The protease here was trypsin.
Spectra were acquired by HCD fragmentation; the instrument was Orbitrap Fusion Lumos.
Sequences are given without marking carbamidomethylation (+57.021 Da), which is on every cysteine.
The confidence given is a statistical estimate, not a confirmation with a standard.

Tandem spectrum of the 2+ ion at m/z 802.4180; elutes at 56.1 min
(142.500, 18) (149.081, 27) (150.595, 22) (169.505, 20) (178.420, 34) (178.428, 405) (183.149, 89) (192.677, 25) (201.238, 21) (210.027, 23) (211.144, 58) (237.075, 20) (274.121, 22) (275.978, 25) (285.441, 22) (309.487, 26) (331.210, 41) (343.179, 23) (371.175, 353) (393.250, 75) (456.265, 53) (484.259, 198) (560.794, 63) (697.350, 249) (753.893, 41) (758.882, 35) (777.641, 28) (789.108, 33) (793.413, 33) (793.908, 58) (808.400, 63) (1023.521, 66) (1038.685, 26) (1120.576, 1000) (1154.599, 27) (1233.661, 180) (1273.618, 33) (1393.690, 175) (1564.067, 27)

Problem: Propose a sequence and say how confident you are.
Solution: PICLPSKNYAEVGR
Chance of being right: 99%
Close rivals: none

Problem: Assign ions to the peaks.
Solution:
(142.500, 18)[n/a] (149.081, 27)[n/a] (150.595, 22)[n/a] (169.505, 20)[n/a] (178.420, 34)[n/a] (178.428, 405)[n/a] (183.149, 89)[a2] (192.677, 25)[n/a] (201.238, 21)[n/a] (210.027, 23)[n/a] (211.144, 58)[b2] (237.075, 20)[n/a] (274.121, 22)[internal IC] (275.978, 25)[n/a] (285.441, 22)[n/a] (309.487, 26)[n/a] (331.210, 41)[y3] (343.179, 23)[a3] (371.175, 353)[b3] (393.250, 75)[n/a] (456.265, 53)[a4] (484.259, 198)[b4] (560.794, 63)[y10++] (697.350, 249)[y12++] (753.893, 41)[y13++] (758.882, 35)[n/a] (777.641, 28)[n/a] (789.108, 33)[n/a] (793.413, 33)[precursor-H2O++] (793.908, 58)[precursor-NH3++] (808.400, 63)[y7] (1023.521, 66)[y9] (1038.685, 26)[n/a] (1120.576, 1000)[y10] (1154.599, 27)[n/a] (1233.661, 180)[y11] (1273.618, 33)[b11] (1393.690, 175)[y12] (1564.067, 27)[n/a]

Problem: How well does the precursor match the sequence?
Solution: Against the calculated m/z of 802.4167, the error is +1.6 ppm.

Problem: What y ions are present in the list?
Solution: y3, y7, y9, y10, y11, y12 and y13.

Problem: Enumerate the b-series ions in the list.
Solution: b2, b3, b4 and b11.